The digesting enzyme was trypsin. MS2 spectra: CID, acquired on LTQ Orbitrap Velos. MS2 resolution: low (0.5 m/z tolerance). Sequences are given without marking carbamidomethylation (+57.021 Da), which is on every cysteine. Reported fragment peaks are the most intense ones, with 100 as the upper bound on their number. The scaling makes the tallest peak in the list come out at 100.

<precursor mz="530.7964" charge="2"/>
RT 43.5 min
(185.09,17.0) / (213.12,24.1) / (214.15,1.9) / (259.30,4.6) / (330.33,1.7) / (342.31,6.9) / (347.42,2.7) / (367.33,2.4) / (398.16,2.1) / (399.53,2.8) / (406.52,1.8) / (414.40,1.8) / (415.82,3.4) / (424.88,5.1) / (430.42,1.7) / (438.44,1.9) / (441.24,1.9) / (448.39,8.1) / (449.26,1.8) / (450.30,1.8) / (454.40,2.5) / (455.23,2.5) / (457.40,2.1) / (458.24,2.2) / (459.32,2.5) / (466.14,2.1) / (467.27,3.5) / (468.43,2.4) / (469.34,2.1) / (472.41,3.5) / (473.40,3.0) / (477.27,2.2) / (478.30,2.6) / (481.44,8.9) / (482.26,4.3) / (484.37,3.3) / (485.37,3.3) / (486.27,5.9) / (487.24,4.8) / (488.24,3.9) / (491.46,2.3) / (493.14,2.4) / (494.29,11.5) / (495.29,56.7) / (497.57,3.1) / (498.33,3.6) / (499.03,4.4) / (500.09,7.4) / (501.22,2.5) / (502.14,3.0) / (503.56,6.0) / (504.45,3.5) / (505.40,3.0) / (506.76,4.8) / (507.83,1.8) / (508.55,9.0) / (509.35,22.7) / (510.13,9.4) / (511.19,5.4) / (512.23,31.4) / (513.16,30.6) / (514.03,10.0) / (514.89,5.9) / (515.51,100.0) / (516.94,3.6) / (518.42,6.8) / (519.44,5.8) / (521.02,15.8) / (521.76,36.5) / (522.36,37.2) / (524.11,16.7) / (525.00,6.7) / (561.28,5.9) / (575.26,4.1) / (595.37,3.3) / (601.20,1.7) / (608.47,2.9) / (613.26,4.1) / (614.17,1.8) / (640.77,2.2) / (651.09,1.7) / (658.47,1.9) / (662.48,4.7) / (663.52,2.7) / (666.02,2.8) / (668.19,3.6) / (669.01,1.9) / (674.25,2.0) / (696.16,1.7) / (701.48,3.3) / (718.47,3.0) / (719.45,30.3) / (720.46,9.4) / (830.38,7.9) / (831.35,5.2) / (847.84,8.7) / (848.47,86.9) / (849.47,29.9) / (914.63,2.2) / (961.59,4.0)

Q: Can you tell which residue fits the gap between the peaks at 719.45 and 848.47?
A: The two peaks differ by 129.02; this matches glutamate (E), residue mass 129.04.

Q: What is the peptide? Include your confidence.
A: VLEGTLTAEK - 99%

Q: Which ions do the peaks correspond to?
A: 848.47 -> y8 | 521.76 -> p-H2O++ | 719.45 -> y7 | 849.47 -> y8 isotope | 213.12 -> b2 | 185.09 -> a2 | 720.46 -> y7 isotope | 481.44 -> y9++ | 448.39 -> y4 | 342.31 -> b3 | 561.28 -> y5 | 662.48 -> y6 | 613.26 -> b6 | 961.59 -> y9 | 701.48 -> y7-H2O | 595.37 -> b6-H2O | 914.63 -> b9 | 449.26 -> y4 isotope | 614.17 -> b6 isotope